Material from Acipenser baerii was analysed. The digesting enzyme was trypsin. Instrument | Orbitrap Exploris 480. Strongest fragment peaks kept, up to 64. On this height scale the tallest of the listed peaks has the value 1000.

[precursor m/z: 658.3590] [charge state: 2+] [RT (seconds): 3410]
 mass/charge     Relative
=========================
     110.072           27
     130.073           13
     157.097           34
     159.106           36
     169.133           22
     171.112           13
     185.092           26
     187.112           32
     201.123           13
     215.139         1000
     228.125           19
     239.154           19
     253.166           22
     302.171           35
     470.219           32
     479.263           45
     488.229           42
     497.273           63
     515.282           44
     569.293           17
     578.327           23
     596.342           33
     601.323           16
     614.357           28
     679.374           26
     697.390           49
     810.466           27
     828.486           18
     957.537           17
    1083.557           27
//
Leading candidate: LGGSTVVTLEGSPV, 99%
Mods: none
Chemical formula: C57H98N14O21
Calculated monoisotopic mass: 1314.7031 Da
Bonds covered: 8 of 13
Protein match: Atlastin-3 (EOD39_18645, A0A444V069)
Location: 459-472
Neutral mass: 1314.703 Da
Order not shown by the fragments: L1-G2, G3-V6, P13-V14
Ions assigned: y_2 215.139, y_3 302.171, y_5 488.229, y_6 601.323, b_2 171.112, b_6 515.282, b_7 614.357, b_9 828.486, b_10 957.537, y_5-18 470.219, b_6-18 497.273, b_7-18 596.342, b_8-18 697.390, b_9-18 810.466, b_12-18 1083.557, SP-28 internal 157.097, SP internal 185.092, TV internal 201.123